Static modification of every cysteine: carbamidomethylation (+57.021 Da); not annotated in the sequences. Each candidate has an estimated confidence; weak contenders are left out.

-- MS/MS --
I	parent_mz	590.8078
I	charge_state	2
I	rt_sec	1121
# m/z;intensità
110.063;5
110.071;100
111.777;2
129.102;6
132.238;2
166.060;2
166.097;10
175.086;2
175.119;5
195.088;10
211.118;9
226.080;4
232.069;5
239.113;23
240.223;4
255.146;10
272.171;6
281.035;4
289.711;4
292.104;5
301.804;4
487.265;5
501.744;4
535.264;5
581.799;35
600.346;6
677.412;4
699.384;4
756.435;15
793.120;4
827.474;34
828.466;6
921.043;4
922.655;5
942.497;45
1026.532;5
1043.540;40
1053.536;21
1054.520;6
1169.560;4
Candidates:
- HTDAGVIQSPR (confidence 99%)
Mods: none | Elemental formula: C49H81N17O17 | Precursor neutral mass: 1179.601 Da | Residues whose order the peaks leave open: G5-V6, Q8-S9
What each peak is: y(1) = 175.119 | y(2) = 272.171 | y(4) = 487.265 | y(5) = 600.346 | y(7) = 756.435 | y(8) = 827.474 | y(9) = 942.497 | y(10) = 1043.540 | b(2) = 239.113 | y(2)-17 = 255.146 | y(10)-17 = 1026.532 | a(2) = 211.118 | precursor-18^2 = 581.799 | immonium H = 110.071

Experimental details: Sample conditions: run type: standard. Fragmented by HCD. The peptides are synthetic standards.